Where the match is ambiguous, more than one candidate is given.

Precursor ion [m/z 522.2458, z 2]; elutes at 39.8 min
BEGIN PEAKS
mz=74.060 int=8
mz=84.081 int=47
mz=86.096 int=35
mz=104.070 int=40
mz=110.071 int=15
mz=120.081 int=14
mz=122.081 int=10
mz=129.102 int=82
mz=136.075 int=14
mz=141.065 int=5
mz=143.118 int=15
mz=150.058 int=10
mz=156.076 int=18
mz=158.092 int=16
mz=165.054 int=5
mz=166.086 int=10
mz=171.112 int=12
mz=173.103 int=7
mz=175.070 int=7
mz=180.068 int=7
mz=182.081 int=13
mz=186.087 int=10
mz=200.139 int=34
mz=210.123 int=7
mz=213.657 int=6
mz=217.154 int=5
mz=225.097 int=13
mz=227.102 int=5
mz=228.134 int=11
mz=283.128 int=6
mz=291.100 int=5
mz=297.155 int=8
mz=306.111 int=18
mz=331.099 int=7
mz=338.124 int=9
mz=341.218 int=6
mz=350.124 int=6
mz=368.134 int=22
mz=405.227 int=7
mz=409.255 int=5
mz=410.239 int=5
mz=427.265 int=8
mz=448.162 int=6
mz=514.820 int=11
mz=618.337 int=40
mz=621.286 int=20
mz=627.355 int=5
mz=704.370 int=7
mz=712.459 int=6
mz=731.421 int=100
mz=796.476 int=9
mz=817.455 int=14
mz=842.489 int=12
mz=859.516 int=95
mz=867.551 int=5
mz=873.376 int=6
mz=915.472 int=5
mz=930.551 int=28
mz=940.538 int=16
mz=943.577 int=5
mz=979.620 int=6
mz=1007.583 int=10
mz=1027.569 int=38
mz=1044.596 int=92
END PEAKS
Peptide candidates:
#1 VANDELHVM[Oxidation] (0.20)
#2 VANDELH[Oxidation]VM (0.05)
#3 something unlisted (0.75)
Annotated peaks under the best match: 86.096 (imm(L/I)) | 110.071 (imm(H)) | 143.118 (a2) | 171.112 (b2) | 873.376 (y7)

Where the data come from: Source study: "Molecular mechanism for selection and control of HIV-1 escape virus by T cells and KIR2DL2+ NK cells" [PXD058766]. Species in the dataset: Homo sapiens and Human immunodeficiency virus 1. Conditions of this sample: strain: CD4.221-C*12:02; material: B lymphoblastoid cells; treatment: HIV-1 NL4-3 infection; genotype: virus wild type; time: 3 days post infection; extract: HLA class I peptides (W6/32 immunoprecipitation); fraction: even fraction pool. The samples were not digested with a protease. Spectra were acquired on Q Exactive HF.